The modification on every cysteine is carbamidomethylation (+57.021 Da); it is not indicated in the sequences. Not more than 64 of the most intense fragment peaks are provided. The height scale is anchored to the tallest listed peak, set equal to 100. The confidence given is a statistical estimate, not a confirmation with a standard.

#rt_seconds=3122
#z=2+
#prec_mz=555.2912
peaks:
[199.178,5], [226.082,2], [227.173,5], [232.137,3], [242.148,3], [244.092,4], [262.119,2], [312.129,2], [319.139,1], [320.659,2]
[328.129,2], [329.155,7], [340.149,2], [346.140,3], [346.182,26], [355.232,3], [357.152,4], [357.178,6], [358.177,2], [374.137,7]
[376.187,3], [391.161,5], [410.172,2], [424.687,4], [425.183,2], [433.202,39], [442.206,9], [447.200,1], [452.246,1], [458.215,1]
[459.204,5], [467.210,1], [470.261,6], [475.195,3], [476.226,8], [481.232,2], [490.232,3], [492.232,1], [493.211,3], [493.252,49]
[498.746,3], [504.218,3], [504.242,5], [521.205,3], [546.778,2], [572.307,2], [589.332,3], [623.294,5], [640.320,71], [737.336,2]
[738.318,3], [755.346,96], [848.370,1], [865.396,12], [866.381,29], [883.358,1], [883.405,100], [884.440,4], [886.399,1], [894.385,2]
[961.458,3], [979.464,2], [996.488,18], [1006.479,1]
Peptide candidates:
1. LLQDFFNGR, probability 99%
Modifications: none; Formula: C51H76N14O14; Monoisotopic mass: 1108.5665 Da; From protein: Heat shock 70 kDa protein 1A (HSPA1A, P0DMV8); Location: 349-357; Observed mass: 1108.568 Da
Labelled peaks: 199.178 is a2, 227.173 is b2, 232.137 is y2, 242.148 is int(LQ), 244.092 is int(QD), 262.119 is int(FN), 319.139 is int(FNG), 320.659 is y5++, 329.155 is y3-NH3, 346.182 is y3, 355.232 is b3, 357.178 is int(LQD), 391.161 is int(QDF), 410.172 is int(DFF), 433.202 is y7-H2O++, 442.206 is y7++, 452.246 is b4-H2O, 470.261 is b4, 476.226 is y4-NH3, 490.232 is y8-NH3++, 493.252 is y4, 498.746 is y8++, 504.242 is int(LQDF), 546.778 is p-NH3++, 623.294 is y5-NH3, 640.320 is y5, 737.336 is y6-H2O, 738.318 is y6-NH3, 755.346 is y6, 865.396 is y7-H2O, 866.381 is y7-NH3, 883.405 is y7, 979.464 is y8-NH3, 996.488 is y8

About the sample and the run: Source species: Homo sapiens. Sample details: strain: FreeStyle 293-F; material: cells; treatment: vehicle (DMSO); time: 10 min. Enzyme: trypsin.